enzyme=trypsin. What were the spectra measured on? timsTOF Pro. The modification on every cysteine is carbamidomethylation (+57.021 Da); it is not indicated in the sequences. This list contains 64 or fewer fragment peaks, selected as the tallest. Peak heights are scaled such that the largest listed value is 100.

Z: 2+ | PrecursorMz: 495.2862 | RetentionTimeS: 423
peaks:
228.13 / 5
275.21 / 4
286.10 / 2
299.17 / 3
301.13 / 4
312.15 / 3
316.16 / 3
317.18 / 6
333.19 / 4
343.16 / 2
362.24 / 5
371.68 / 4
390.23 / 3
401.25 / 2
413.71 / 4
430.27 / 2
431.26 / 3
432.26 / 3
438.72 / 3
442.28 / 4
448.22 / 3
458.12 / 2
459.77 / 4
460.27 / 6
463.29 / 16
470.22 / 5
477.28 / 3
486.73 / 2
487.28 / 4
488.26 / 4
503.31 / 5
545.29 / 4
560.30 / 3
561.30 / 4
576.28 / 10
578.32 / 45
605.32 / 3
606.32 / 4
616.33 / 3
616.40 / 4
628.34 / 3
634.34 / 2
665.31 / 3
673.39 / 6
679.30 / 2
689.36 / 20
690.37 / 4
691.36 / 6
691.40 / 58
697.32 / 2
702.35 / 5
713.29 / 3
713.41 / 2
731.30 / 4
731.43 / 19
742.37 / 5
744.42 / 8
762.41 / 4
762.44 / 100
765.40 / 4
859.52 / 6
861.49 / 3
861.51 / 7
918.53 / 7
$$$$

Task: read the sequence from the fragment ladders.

The precursor at m/z 495.2862 with charge 2+ has a neutral mass of 988.558 Da.

y series from the C-terminal end, starting value H2O + H+ (19.018):
y2 275.21: +256.19 = maybe K + K
y3 362.24: +87.03 = S
y4 463.29: +101.05 = T
y5 578.32: +115.03 = D
y6 691.40: +113.08 = L/I
y7 762.44: +71.04 = A
y8 861.51: +99.07 = V
y9 918.53: +57.02 = G
Step from the final y ion to the whole peptide (MH+): 71.04 = A

b series, read from the N-terminus, beginning at a proton (1.007):
b? 228.13: +227.12 = a mass that would fit A + R, or L/I + N, or Q + V
b? 299.17: +71.04 = A

These singly charged ions give only part of the sequence: AGVALDTS<256.19>. I and L are not distinguished.

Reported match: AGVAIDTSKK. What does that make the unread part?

- KK: calculated 256.190, observed 256.19
Total: 988.555 Da calculated, 988.558 Da from the precursor.

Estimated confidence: 0.99
Annotated peaks:
228.13	b3
275.21	y2
299.17	b4
317.18	internal TSK
362.24	y3
413.71	b9-17(2+)
431.26	y8(2+)
459.77	y9(2+)
463.29	y4
560.30	y5-18
578.32	y5
673.39	y6-18
691.40	y6
744.42	y7-18
762.44	y7
861.51	y8
918.53	y9